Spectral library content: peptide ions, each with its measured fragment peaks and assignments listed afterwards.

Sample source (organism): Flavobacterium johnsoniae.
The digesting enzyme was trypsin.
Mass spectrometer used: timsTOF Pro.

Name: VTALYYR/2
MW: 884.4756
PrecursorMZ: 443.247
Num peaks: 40
243.107 24
272.102 130
272.175 258
299.130 62
300.098 24
300.146 25
321.157 111 y2-NH3
327.131 26 int YY
362.645 36
385.191 52 y6-NH3^2
398.290 27
418.172 24
425.199 23
466.203 46
474.231 161
484.211 99 y3-NH3
485.228 24
501.248 210 y3
509.286 27
529.382 49
536.314 24
578.292 32
584.305 22
614.330 531 y4
618.320 22
628.357 26
642.382 21
645.356 69
668.342 29 y5-NH3
685.292 47
685.369 999 y5
695.318 24
722.386 26
737.359 22
743.395 61
755.366 80
760.445 30
769.476 22
786.417 382 y6
796.404 29
Probability: 99%